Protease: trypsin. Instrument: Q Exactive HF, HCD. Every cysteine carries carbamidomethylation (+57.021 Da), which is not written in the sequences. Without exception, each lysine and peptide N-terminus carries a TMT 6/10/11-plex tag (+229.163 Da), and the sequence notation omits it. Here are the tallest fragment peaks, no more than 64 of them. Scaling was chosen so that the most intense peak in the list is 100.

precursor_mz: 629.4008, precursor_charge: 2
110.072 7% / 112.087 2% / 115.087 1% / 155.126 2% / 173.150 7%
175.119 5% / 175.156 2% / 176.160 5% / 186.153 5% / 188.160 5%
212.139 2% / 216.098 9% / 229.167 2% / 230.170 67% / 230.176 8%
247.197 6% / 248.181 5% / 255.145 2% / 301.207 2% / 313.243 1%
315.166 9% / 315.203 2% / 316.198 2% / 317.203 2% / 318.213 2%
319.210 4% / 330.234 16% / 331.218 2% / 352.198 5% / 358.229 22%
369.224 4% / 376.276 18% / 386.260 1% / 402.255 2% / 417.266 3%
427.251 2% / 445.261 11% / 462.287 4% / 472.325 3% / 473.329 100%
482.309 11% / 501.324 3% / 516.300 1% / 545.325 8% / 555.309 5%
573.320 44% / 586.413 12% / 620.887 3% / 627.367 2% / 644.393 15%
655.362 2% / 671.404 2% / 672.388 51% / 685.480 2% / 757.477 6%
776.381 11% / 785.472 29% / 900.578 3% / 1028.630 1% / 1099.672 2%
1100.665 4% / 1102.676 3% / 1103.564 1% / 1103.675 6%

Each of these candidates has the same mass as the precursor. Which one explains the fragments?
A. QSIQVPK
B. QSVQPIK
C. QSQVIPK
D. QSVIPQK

Choice C (QSQVIPK).

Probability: 99%
Fragment annotation:
216.098,internal SQ
230.170,tag ion
315.166,internal SQV
330.234,a1
358.229,b1
376.276,y1
417.266,a2
427.251,b2-H2O
445.261,b2
473.329,y2
545.325,a3
555.309,b3-H2O
573.320,b3
586.413,y3
620.887,precursor-NH3^2+
644.393,a4
655.362,b4-NH3
672.388,b4
685.480,y4
757.477,a5
785.472,b5
900.578,y6